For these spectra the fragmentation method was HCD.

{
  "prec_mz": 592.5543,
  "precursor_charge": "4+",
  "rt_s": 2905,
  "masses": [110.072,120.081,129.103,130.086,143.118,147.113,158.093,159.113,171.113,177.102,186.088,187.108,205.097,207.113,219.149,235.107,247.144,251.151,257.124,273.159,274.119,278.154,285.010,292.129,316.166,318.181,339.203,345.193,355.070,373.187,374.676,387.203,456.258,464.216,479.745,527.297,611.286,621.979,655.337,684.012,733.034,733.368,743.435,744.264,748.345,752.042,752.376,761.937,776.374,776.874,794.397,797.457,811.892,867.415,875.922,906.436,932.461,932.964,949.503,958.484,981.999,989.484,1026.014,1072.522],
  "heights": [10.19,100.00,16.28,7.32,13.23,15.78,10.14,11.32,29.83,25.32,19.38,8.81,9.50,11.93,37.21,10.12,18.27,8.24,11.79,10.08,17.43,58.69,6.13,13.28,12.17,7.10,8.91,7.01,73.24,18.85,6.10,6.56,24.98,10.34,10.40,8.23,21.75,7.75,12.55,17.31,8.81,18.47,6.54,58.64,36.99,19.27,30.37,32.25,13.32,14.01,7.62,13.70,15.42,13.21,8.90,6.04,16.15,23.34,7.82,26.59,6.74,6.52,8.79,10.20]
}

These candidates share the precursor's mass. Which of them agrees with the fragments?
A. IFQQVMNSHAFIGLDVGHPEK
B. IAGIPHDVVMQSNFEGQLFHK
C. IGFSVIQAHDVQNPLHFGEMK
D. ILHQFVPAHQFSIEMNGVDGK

It is C, IGFSVIQAHDVQNPLHFGEMK.

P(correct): 0.99
Labelled peaks:
imm. F 120.081
y2 278.154
y6 748.345
y20(3+) isotope 752.376
b2 171.113
y8 958.484
int. GF-28 177.102
y16(2+) isotope 932.964
y5 611.286
y20(3+) 752.042
y19(3+) isotope 733.368
int. GFS-18 274.119
y18(3+) 684.012
y1-18 129.103
y16(2+) 932.461
y1 147.113
y14(2+) 811.892
y13(2+) isotope 776.874
y13(2+) 776.374
int. GFS 292.129
a2 143.118
y15-17(2+) 867.415
int. FS-28 207.113
int. SV-28 159.113
y8(2+) 479.745
y4 464.216
y9 1072.522
imm. H 110.072
int. FS 235.107
int. GF 205.097
y15(2+) 875.922
y19(3+) 733.034
int. SV 187.108
int. LH 251.151
y16(3+) 621.979
y1-17 130.086
b3 318.181
y17(2+) 981.999
b4-18 387.203
y6(2+) 374.676